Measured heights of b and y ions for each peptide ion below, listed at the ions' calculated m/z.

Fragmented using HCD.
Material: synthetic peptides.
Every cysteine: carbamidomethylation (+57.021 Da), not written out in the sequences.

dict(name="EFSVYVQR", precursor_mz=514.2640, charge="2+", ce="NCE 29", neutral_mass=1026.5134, mass=[175.119, 277.118, 283.158, 303.178, 332.692, 364.150, 402.246, 565.309, 664.378, 751.410], relInt=[96, 75, 24, 136, 7, 23, 290, 999, 193, 554], annotation=["y_1", "b_2", "y_4²⁺", "y_2", "y_5²⁺", "b_3", "y_3", "y_4", "y_5", "y_6"])

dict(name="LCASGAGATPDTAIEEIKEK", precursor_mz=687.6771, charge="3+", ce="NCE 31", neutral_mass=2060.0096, mass=[147.113, 274.122, 276.155, 345.159, 404.250, 432.191, 444.755, 517.334, 530.798, 560.250, 588.311, 617.271, 636.838, 646.377, 687.362, 722.880, 751.391, 775.420, 786.909, 789.356, 815.420, 858.936, 888.504, 894.455, 959.541, 974.470, 1060.589, 1173.521, 1175.615, 1272.668, 1373.716, 1444.753, 1501.774], relInt=[103, 779, 107, 238, 218, 38, 36, 134, 56, 38, 26, 73, 684, 164, 609, 34, 150, 343, 69, 50, 121, 162, 256, 192, 179, 43, 185, 27, 125, 999, 162, 27, 64], annotation=["y_1", "b_2", "y_2", "b_3", "y_3", "b_4", "y_7²⁺", "y_4", "y_9²⁺", "b_6", "y_10²⁺", "b_7", "y_11²⁺", "y_5", "y_12²⁺", "y_13²⁺", "y_14²⁺", "y_6", "y_15²⁺", "b_9", "y_16²⁺", "y_17²⁺", "y_7", "y_18²⁺", "y_8", "y_19²⁺", "y_9", "b_13", "y_10", "y_11", "y_12", "y_13", "y_14"])

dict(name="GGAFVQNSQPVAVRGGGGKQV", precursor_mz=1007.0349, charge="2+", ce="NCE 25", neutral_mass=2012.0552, mass=[333.156, 432.224, 560.283, 602.326, 674.326, 758.427, 761.358, 791.426, 791.908, 840.961, 857.495, 884.466, 889.416, 914.495, 928.532, 948.495, 950.013, 1085.537, 1124.653, 1252.712, 1255.643, 1339.744, 1453.787, 1581.846], relInt=[154, 159, 87, 107, 62, 193, 67, 160, 69, 144, 84, 149, 156, 117, 260, 484, 83, 69, 999, 113, 66, 148, 138, 105], annotation=["b_4", "b_5", "b_6", "y_7", "b_7", "y_8", "b_8", "y_16²⁺", "b_17²⁺", "y_17²⁺", "y_9", "b_19²⁺", "b_9", "y_18²⁺", "y_10", "b_20²⁺", "y_19²⁺", "b_11", "y_12", "y_13", "b_13", "y_14", "y_15", "y_16"])

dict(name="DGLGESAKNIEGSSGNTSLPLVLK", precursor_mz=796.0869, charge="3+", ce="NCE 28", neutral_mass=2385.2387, mass=[147.113, 173.056, 260.197, 286.140, 343.161, 359.265, 436.709, 472.204, 472.349, 493.251, 557.772, 559.236, 569.402, 586.283, 629.799, 630.273, 636.862, 673.315, 682.486, 701.383, 758.368, 758.847, 769.518, 809.371, 870.566, 872.411, 878.994, 914.512, 958.028, 984.609, 1022.550, 1041.630, 1051.060, 1114.537, 1128.662, 1171.559, 1215.694, 1258.591, 1272.716, 1401.758, 1402.645], relInt=[165, 89, 418, 307, 196, 139, 82, 145, 37, 34, 155, 66, 999, 136, 123, 110, 31, 39, 262, 50, 119, 78, 771, 242, 421, 316, 43, 45, 140, 231, 71, 484, 273, 327, 212, 147, 56, 110, 237, 58, 81], annotation=["y_1", "b_2", "y_2", "b_3", "b_4", "y_3", "b_9²⁺", "b_5", "y_4", "b_10²⁺", "b_11²⁺", "b_6", "y_5", "b_12²⁺", "b_13²⁺", "b_7", "y_13²⁺", "b_14²⁺", "y_6", "y_14²⁺", "b_8", "b_16²⁺", "y_7", "b_17²⁺", "y_8", "b_9", "y_17²⁺", "y_18²⁺", "y_19²⁺", "y_9", "y_20²⁺", "y_10", "y_21²⁺", "b_11", "y_11", "b_12", "y_12", "b_13", "y_13", "y_14", "b_15"])

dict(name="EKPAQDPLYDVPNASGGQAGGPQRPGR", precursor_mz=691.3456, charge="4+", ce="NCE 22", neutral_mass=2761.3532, mass=[175.119, 258.145, 329.193, 355.198, 383.690, 408.878, 412.728, 426.235, 432.557, 440.232, 448.246, 502.922, 512.276, 521.764, 535.945, 540.786, 554.293, 569.297, 579.277, 612.813, 628.642, 628.812, 648.332, 669.320, 677.338, 698.687, 705.353, 734.359, 753.880, 766.373, 769.878, 803.414, 835.746, 844.414, 860.927, 879.457, 934.445, 942.459, 1042.520, 1047.527, 1139.540, 1157.547, 1256.616], relInt=[2, 14, 7, 3, 10, 1, 5, 21, 2, 10, 7, 935, 4, 16, 42, 19, 10, 75, 149, 143, 5, 60, 109, 32, 5, 9, 121, 3, 999, 6, 9, 27, 13, 3, 62, 33, 4, 29, 9, 6, 16, 77, 94], annotation=["y_1", "b_2", "y_3", "b_3", "b_7²⁺", "y_13³⁺", "y_8²⁺", "b_4", "y_14³⁺", "b_8²⁺", "y_9²⁺", "y_16³⁺", "y_10²⁺", "b_9²⁺", "y_17³⁺", "y_11²⁺", "b_5", "y_12²⁺", "b_10²⁺", "y_13²⁺", "y_19³⁺", "b_11²⁺", "y_14²⁺", "b_6", "b_12²⁺", "y_21³⁺", "y_15²⁺", "b_13²⁺", "y_16²⁺", "b_7", "b_14²⁺", "y_17²⁺", "y_25³⁺", "b_25³⁺", "y_18²⁺", "b_8", "b_18²⁺", "y_19²⁺", "b_9", "y_21²⁺", "b_23²⁺", "b_10", "b_11"])

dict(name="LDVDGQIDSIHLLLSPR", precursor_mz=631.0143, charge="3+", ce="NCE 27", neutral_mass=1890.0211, mass=[175.119, 229.118, 272.172, 328.187, 359.204, 418.261, 443.214, 472.288, 500.235, 518.319, 575.833, 585.372, 597.293, 628.294, 632.375, 696.404, 698.456, 724.915, 741.378, 782.428, 831.962, 835.515, 889.476, 948.599, 1035.631, 1150.658, 1263.742, 1419.748], relInt=[12, 341, 30, 63, 108, 41, 13, 77, 10, 33, 85, 102, 9, 26, 141, 53, 60, 175, 6, 999, 363, 86, 195, 13, 39, 57, 17, 7], annotation=["y_1", "b_2", "y_2", "b_3", "y_3", "y_7²⁺", "b_4", "y_4", "b_5", "y_9²⁺", "y_10²⁺", "y_5", "b_11²⁺", "b_6", "y_11²⁺", "y_12²⁺", "y_6", "y_13²⁺", "b_7", "y_14²⁺", "y_15²⁺", "y_7", "y_16²⁺", "y_8", "y_9", "y_10", "y_11", "b_13"])

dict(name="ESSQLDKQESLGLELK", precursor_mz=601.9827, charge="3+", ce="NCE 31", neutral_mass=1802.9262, mass=[147.113, 217.082, 260.197, 336.718, 389.239, 432.173, 502.324, 545.257, 559.345, 572.832, 630.346, 660.284, 672.429, 686.888, 750.917, 759.461, 788.378, 794.433, 829.418, 837.949, 888.504, 916.437, 1016.562, 1144.657, 1259.684], relInt=[175, 92, 360, 38, 132, 14, 113, 14, 999, 154, 239, 10, 388, 280, 67, 593, 35, 309, 40, 105, 271, 48, 142, 16, 34], annotation=["y_1", "b_2", "y_2", "y_6²⁺", "y_3", "b_4", "y_4", "b_5", "y_5", "y_10²⁺", "y_11²⁺", "b_6", "y_6", "y_12²⁺", "y_13²⁺", "y_7", "b_7", "y_14²⁺", "b_15²⁺", "y_15²⁺", "y_8", "b_8", "y_9", "y_10", "y_11"])

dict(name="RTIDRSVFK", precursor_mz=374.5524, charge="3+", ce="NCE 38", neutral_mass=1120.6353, mass=[147.113, 258.156, 294.181, 321.688, 365.204, 371.240, 414.738, 486.267, 488.272, 729.400, 828.469], relInt=[202, 99, 84, 999, 585, 110, 122, 406, 52, 27, 27], annotation=["y_1", "b_2", "y_2", "b_5²⁺", "b_6²⁺", "b_3", "b_7²⁺", "b_4", "b_8²⁺", "b_6", "b_7"])

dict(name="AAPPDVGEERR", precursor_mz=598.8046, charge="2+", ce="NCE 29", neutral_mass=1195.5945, mass=[175.119, 240.134, 331.220, 373.201, 430.715, 460.263, 479.241, 527.767, 563.286, 646.327, 745.395, 957.475], relInt=[70, 16, 68, 404, 21, 15, 44, 999, 43, 18, 54, 83], annotation=["y_1", "b_3", "y_2", "y_6²⁺", "y_7²⁺", "y_3", "y_8²⁺", "y_9²⁺", "y_10²⁺", "y_5", "y_6", "y_8"])

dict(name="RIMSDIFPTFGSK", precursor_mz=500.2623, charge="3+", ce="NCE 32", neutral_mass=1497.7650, mass=[147.113, 201.120, 234.145, 270.145, 270.192, 291.166, 318.671, 392.205, 401.233, 438.235, 488.265, 539.282, 603.292, 636.335, 716.376, 783.404, 863.444], relInt=[72, 49, 25, 8, 11, 87, 166, 13, 35, 143, 11, 155, 999, 725, 611, 112, 87], annotation=["y_1", "b_3²⁺", "y_2", "y_5²⁺", "b_2", "y_3", "y_6²⁺", "y_7²⁺", "b_3", "y_4", "b_4", "y_5", "b_5", "y_6", "b_6", "y_7", "b_7"])

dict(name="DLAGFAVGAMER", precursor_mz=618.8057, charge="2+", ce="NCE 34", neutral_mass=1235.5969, mass=[175.119, 229.118, 300.155, 304.162, 331.668, 357.177, 435.202, 440.721, 504.245, 506.239, 563.261, 575.282, 662.329, 733.366, 880.435, 937.456, 1008.493], relInt=[522, 961, 254, 45, 17, 268, 74, 10, 108, 131, 999, 82, 639, 871, 256, 619, 384], annotation=["y_1", "b_2", "b_3", "y_2", "y_6²⁺", "b_4", "y_3", "y_8²⁺", "b_5", "y_4", "y_5", "b_6", "y_6", "y_7", "y_8", "y_9", "y_10"])

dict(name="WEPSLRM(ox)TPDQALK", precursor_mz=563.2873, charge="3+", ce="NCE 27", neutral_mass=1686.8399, mass=[147.113, 260.197, 316.129, 331.234, 459.293, 557.771, 638.340, 671.372, 686.866, 751.388, 771.375, 919.455], relInt=[19, 11, 147, 4, 21, 14, 28, 14, 999, 78, 3, 3], annotation=["y_1", "y_2", "b_2", "y_3", "y_4", "b_9²⁺", "y_11²⁺", "y_6", "y_12²⁺", "y_13²⁺", "b_13²⁺", "y_8"])

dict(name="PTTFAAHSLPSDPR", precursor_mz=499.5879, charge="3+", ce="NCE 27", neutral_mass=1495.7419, mass=[175.119, 199.108, 272.172, 286.145, 300.155, 363.682, 407.198, 454.733, 571.283, 599.304, 613.296, 649.828, 771.400, 926.473], relInt=[174, 128, 999, 60, 61, 66, 93, 41, 162, 60, 171, 131, 82, 54], annotation=["y_1", "b_2", "y_2", "y_5²⁺", "b_3", "b_7²⁺", "b_8²⁺", "y_8²⁺", "y_5", "y_11²⁺", "b_12²⁺", "y_12²⁺", "y_7", "b_9"])

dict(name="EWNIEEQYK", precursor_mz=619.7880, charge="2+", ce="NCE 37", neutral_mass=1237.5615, mass=[147.113, 310.176, 316.129, 430.172, 438.235, 567.277, 696.320, 809.404, 923.447], relInt=[370, 712, 217, 93, 324, 514, 999, 396, 443], annotation=["y_1", "y_2", "b_2", "b_3", "y_3", "y_4", "y_5", "y_6", "y_7"])